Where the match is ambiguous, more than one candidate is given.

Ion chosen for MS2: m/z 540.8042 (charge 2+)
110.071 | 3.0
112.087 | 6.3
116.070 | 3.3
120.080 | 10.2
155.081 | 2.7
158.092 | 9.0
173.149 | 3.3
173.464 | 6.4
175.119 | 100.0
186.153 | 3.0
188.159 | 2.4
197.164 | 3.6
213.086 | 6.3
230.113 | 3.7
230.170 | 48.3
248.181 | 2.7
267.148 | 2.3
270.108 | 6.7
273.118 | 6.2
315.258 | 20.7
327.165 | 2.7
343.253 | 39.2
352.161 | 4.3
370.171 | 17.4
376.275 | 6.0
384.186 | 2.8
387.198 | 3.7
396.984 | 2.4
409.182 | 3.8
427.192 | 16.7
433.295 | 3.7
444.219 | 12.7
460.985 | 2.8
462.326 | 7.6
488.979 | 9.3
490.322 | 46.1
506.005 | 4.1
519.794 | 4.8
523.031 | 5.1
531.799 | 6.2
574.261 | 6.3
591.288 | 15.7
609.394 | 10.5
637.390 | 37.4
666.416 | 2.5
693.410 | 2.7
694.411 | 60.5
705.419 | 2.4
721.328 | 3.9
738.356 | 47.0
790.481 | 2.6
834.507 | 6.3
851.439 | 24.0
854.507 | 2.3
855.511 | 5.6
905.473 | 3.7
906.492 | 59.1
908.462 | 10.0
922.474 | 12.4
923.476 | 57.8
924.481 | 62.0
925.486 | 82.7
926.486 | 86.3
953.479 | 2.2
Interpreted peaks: y1 +R (175.12); y3 +PD (387.20); y4 +G (444.22); y5 +F (591.29); y6 +F (738.36); b1 +[+229.1629]-L (343.25); b2 +F (490.32); b3 +F (637.39); b4 +G (694.41); b6 +PD (906.49); y1-NH3 (158.09); y2-NH3 (273.12); y3-NH3 (370.17); y4-NH3 (427.19); y5-NH3 (574.26); y6-NH3 (721.33); a1 (315.26); a2 (462.33); a3 (609.39); a4 (666.42); precursor-H2O^2 (531.80); int GP (155.08); int PD (213.09); int GPD (270.11); immonium R-NH3 (112.09); immonium F (120.08); whole tag (230.17)
Ranked matches:
#1 [+229.1629]-LFFGPDR (confidence 99%)
Calculated monoisotopic mass: 1079.5967 Da
Precursor error: -2.6 ppm
Explained intensity: 58%
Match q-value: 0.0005
From protein: Uncharacterized protein (CTHT_0007680, G0RYS0)
Stretches of unproven order: P5-D6

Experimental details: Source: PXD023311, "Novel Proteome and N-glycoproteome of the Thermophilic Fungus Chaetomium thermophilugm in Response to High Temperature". The specimen is from Thermochaetoides thermophila. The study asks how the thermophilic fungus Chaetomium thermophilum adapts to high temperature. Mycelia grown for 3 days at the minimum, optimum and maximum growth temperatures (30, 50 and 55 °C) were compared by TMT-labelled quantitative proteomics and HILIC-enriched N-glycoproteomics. Recorded for this sample: strain: CGMCC 3.17990; material: mycelium; medium: CCM medium; time: 3 days growth; temperature: 30, 50 and 55 °C mixed in one TMT set; fraction: 2. The digest was prepared with trypsin. Setup: Q Exactive Plus, HCD.